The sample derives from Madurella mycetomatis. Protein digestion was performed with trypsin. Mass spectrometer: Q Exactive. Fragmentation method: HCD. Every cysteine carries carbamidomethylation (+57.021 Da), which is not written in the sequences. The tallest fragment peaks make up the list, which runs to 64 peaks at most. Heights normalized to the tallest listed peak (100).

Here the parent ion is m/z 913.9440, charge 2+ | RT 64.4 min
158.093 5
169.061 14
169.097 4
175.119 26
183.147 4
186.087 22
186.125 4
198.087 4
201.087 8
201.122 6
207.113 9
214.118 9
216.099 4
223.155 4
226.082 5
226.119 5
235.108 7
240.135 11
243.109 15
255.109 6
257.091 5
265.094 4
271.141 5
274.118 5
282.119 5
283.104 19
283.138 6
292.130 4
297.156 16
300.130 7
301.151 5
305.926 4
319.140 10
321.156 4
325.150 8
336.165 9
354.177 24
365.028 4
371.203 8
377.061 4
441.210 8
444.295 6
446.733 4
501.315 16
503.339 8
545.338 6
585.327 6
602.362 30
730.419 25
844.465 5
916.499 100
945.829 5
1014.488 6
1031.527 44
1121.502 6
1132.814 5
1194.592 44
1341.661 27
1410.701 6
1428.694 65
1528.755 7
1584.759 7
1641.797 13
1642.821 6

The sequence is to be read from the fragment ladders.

The precursor has m/z 913.9440 and charge 2+, which gives a neutral mass of 1825.873 Da.

y ions in order from the C-terminus, measured from water plus a proton (19.018):
y1 175.119: +156.101 = R
y 444.295: +269.176 = a gap that fits L/I + R (order open)
y 501.315: +57.020 = G
y 602.362: +101.047 = T
y 730.419: +128.057 = Q
y 916.499: +186.080 = W
y 1031.527: +115.028 = D
y 1194.592: +163.065 = Y
y 1341.661: +147.069 = F
y 1428.694: +87.033 = S
y 1641.797: +213.103 = a gap that fits G + R, or N + V (order open)
From the final y ion to the whole peptide (MH+): 185.08 = a gap that fits A + N, or G + Q (order open)

The b series is read from the N-terminus and starts from a proton (1.007):
b2 186.087: +185.080 = a gap that fits A + N, or G + Q (order open)
b3 243.109: +57.022 = G
b4 300.130: +57.021 = G

Across the two ladders, b 300.130 to the complement of y 1428.694: 99.06 = V

Combined: <185.080>GGVSFYDWQTG<269.176>R. These steps give only the mass of each gap.

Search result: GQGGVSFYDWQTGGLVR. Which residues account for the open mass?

GQ accounts for the 185.080 gap (calc. 185.080).
GLV accounts for the 269.176 gap (calc. 269.174).
Its calculated mass is 1825.875 Da, and the precursor gives 1825.873.

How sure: 99%
What each peak is:
ion	m/z
y1 +R	175.119
y4 +GLV	444.295
y5 +G	501.315
y6 +T	602.362
y7 +Q	730.419
y8 +W	916.499
y9 +D	1031.527
y10 +Y	1194.592
y11 +F	1341.661
y12 +S	1428.694
y15 +GGV	1641.797
b2 +GQ	186.087
b3 +G	243.109
b4 +G	300.130
b2-NH3	169.061
b3-NH3	226.082
b4-H2O	282.119
b4-NH3	283.104
a2	158.093
int TGG-H2O	198.087
int SF-CO	207.113
int GGV	214.118
int TGG	216.099
int SF	235.108
int GGVS	301.151